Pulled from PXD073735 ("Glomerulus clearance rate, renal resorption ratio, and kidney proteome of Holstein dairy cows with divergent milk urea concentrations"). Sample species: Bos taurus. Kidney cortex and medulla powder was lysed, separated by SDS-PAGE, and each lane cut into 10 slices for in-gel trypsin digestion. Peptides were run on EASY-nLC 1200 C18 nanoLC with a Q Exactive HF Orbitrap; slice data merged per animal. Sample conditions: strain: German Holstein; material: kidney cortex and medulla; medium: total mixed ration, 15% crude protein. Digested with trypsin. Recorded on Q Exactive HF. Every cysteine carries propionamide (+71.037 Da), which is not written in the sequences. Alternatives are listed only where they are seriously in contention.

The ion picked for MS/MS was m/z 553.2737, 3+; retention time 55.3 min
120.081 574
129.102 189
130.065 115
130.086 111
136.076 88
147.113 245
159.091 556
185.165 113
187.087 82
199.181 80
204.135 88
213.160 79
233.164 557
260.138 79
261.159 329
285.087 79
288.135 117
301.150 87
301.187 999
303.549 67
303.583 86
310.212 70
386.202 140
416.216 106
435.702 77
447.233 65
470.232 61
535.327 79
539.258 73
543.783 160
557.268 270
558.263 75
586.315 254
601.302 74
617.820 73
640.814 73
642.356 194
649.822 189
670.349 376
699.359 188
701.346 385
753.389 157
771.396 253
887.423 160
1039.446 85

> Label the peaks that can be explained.
* 147.11 = y1
* 204.14 = y2
* 301.19 = y3
* 416.22 = y4
* 586.32 = y6
* 701.35 = y7
* 887.42 = y8
* 470.23 = b4
* 557.27 = b5
* 670.35 = b6
* 771.40 = b7
* 386.20 = b7^2
* 129.10 = y1-H2O
* 130.09 = y1-NH3
* 435.70 = y8-NH3^2
* 539.26 = b5-H2O
* 753.39 = b7-H2O
* 642.36 = a6
* 260.14 = internal TW-CO
* 288.14 = internal TW
* 159.09 = imm(W)

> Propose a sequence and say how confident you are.
N(+0.98)RPTSITWDGLDPGK
Conf.: very likely, 95%
Other candidates: -